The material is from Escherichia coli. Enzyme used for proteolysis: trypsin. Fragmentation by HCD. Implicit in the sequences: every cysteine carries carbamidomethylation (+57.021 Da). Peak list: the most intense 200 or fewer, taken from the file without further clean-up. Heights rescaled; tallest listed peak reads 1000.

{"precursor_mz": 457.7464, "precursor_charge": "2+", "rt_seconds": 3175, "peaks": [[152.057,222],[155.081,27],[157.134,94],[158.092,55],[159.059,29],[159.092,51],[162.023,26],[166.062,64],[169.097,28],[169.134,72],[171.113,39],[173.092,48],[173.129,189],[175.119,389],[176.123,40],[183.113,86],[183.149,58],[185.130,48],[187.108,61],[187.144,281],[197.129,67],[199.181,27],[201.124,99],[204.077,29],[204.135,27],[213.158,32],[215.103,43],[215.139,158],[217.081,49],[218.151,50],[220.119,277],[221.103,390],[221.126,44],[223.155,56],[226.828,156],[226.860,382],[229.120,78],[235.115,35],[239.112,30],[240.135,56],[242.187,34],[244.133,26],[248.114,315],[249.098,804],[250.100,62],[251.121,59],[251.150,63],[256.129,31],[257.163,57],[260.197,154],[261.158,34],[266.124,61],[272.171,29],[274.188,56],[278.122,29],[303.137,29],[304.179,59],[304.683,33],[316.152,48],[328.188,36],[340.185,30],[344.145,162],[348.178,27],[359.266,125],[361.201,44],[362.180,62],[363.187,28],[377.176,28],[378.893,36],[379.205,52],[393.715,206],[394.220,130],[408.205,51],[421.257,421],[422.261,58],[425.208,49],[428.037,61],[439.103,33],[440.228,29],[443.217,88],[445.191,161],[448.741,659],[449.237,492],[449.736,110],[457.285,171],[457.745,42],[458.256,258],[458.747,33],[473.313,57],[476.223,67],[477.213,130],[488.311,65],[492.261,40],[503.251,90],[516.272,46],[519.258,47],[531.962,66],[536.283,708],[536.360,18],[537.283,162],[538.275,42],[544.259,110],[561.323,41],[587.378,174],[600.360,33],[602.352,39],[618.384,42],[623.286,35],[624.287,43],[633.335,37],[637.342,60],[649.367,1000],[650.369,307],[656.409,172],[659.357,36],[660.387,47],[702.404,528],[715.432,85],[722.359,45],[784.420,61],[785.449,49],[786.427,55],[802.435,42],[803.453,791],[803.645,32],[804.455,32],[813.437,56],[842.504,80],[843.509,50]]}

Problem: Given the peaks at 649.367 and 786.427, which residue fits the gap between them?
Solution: Measured gap 137.060 versus residue mass 137.059: a match to histidine (H).

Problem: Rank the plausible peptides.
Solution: QHIDFVR
How sure: near certain

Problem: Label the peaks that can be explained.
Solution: y1-NH3 = 158.092 | y1 = 175.119 | y1 iso1 = 176.123 | int(ID-CO) = 201.124 | int(HI-CO) = 223.155 | int(ID) = 229.120 | b4-NH3++ = 239.112 | b2-H2O = 248.114 | b2-NH3 = 249.098 | b2-NH3 iso1 = 250.100 | int(HI) = 251.150 | y2-NH3 = 257.163 | b2 = 266.124 | y2 = 274.188 | b3-H2O = 361.201 | b3-NH3 = 362.180 | b3-NH3 iso1 = 363.187 | b3 = 379.205 | y6++ = 393.715 | y6++ iso1 = 394.220 | y3 = 421.257 | y3 iso1 = 422.261 | p-H2O++ = 448.741 | p-NH3++ = 449.237 | p-NH3++ iso1 = 449.736 | p++ = 457.745 | b4-H2O = 476.223 | b4-NH3 = 477.213 | y4-NH3 = 519.258 | y4 = 536.283 | y4 iso1 = 537.283 | b5-H2O = 623.286 | y5 = 649.367 | y5 iso1 = 650.369 | b6-H2O = 722.359 | y6 = 786.427

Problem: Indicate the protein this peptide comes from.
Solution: Large ribosomal subunit protein bL25 (rplY, Q8XE69), residues 87 to 93.